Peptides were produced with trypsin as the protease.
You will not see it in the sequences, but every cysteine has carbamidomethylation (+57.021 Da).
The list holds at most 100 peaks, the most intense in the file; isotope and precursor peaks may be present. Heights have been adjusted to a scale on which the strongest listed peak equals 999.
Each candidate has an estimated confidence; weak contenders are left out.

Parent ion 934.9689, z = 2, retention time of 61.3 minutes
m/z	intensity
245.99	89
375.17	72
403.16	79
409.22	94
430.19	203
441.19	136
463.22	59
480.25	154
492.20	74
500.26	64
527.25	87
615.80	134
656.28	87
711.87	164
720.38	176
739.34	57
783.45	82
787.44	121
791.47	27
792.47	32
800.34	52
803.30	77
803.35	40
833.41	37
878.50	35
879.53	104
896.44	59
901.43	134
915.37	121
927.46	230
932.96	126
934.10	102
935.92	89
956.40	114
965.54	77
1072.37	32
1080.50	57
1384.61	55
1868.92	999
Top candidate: LDSNPEFTSSVIVAYAR
Confidence: 50%
Alternative assignments: LDSNPEFTSSVLVAYAR 50%
Mass alone cannot separate the I and L versions.
Observed mass: 1867.923 Da
Matched peaks, assuming the first: 409.22 = y3 | 430.19 = b4 | 463.22 = y4-NH3 | 480.25 = y4 | 527.25 = b5 | 656.28 = b6 | 711.87 = y13-NH3++ | 720.38 = y13++ | 791.47 = y7 | 803.35 = b7 | 878.50 = y8 | 965.54 = y9 | 1868.92 = precursor